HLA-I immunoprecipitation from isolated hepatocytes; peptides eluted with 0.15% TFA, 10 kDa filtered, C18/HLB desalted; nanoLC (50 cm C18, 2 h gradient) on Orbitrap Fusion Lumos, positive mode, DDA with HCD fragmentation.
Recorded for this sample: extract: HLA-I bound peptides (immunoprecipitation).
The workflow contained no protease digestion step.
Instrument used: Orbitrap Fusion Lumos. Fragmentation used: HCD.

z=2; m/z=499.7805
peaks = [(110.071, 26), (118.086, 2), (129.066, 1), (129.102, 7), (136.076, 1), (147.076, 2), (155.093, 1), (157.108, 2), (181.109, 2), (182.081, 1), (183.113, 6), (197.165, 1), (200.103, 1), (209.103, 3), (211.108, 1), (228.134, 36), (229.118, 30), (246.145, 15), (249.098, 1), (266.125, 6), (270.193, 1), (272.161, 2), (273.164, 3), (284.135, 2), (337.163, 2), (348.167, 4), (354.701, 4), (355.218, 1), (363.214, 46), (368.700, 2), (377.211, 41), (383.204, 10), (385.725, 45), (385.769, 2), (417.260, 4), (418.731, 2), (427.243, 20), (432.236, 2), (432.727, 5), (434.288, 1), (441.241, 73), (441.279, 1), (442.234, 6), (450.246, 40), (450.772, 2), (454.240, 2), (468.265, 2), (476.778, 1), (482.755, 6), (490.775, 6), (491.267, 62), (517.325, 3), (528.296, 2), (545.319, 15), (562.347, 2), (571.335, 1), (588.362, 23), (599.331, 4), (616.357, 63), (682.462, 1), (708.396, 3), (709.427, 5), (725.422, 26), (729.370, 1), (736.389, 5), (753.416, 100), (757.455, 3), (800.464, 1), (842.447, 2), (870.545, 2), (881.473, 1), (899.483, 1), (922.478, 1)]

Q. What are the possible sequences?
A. RLFQAHQV 99%

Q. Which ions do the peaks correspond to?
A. 118.086 y1, 246.145 y2, 383.204 y3, 454.240 y4, 729.370 y6, 842.447 y7, 270.193 b2, 417.260 b3, 545.319 b4, 273.164 b4++, 616.357 b5, 753.416 b6, 377.211 b6++, 881.473 b7, 441.241 b7++, 228.134 y2-H2O, 229.118 y2-NH3, 528.296 b4-NH3, 599.331 b5-NH3, 736.389 b6-NH3, 368.700 b6-NH3++, 432.236 b7-H2O++, 432.727 b7-NH3++, 517.325 a4, 588.362 a5, 725.422 a6, 490.775 p-H2O++, 491.267 p-NH3++, 181.109 int AH-CO, 200.103 int QA, 209.103 int AH, 266.125 int HQ, 337.163 int QAH, 110.071 immonium H

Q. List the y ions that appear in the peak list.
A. y1, y2, y3, y4, y6 and y7.

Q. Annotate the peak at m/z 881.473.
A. The signal at m/z 881.473 corresponds to b7, namely the first 7 residues (RLFQAHQ), charge 1+.

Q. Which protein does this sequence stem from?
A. MRN complex-interacting protein (MRNIP, Q6NTE8), residues 16 to 23.